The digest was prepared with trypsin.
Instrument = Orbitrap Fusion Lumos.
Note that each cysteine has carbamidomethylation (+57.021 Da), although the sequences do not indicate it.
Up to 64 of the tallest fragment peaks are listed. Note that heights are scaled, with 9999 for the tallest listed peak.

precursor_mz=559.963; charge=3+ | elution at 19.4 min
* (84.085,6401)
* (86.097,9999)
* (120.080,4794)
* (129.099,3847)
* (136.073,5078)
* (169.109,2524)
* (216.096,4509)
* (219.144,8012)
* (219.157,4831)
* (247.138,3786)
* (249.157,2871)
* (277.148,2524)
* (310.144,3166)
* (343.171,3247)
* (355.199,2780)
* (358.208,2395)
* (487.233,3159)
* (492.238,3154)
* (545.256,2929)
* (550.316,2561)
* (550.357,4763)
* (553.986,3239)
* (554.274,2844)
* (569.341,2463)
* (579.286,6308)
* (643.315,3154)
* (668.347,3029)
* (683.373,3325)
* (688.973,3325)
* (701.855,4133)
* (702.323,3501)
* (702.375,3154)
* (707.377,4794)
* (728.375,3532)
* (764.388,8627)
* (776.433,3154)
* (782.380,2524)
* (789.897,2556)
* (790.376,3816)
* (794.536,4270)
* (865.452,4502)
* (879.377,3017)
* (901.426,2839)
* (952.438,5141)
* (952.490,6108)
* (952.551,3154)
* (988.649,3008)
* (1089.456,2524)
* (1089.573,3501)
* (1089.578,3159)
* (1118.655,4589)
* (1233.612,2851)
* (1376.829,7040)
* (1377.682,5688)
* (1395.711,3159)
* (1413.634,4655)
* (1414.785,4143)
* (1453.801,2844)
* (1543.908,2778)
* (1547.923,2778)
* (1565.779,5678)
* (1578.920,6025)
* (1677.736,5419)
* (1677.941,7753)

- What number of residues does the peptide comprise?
  Residue count: 15.

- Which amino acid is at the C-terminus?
  That is arginine (R).

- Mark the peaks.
  579.29 y5
707.38 y6
764.39 y7
865.45 y8
952.44 y9
545.26 y10++
789.90 y14++
247.14 b2
643.32 y12-H2O++
1413.63 y13-H2O
355.20 b6-NH3++
219.14 a2
554.27 precursor-NH3+++
86.10 imm(L/I)
120.08 imm(F)

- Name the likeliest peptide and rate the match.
  VFQTLHSTGQSSMVR
P(correct): 0.99

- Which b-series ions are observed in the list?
  b2.